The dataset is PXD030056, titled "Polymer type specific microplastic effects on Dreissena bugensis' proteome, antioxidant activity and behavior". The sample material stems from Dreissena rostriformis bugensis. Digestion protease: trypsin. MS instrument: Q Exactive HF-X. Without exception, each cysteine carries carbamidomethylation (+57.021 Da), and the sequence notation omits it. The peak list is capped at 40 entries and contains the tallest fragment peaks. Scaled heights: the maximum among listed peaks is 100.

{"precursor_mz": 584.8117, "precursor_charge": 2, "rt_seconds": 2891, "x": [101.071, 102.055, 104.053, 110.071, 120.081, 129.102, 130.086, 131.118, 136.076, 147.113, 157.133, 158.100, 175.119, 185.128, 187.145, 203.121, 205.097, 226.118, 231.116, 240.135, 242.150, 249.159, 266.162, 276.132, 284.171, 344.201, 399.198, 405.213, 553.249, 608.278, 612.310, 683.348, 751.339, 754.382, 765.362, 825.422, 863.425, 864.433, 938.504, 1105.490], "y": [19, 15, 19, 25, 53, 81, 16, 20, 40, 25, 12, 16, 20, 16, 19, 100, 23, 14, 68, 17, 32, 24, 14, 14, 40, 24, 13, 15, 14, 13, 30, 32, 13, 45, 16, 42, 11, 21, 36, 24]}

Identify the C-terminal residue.
K, lysine.

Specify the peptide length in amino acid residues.
12 amino acid residues.

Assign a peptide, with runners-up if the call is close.
MVLAAAGGVDHK (0.99)

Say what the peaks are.
imm M	104.053
imm H	110.071
y_1-H2O	129.102
y_1-NH3	130.086
y_1	147.113
int LA-CO	157.133
int LA	185.128
a_2	203.121
b_2	231.116
y_2-H2O	266.162
y_2	284.171
b_3	344.201
y_3	399.198
y_6	612.310
y_7	683.348
y_8	754.382
y_9	825.422
y_10	938.504

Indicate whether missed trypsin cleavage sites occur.
Zero.

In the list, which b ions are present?
b2 and b3.

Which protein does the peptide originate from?
Mitochondrial-processing peptidase subunit beta (DPMN_120797, A0A9D4JT09, Dreissena polymorpha), residues 230 to 241.

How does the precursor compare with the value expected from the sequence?
The m/z should be 584.8108 in theory, so the error is +1.6 ppm.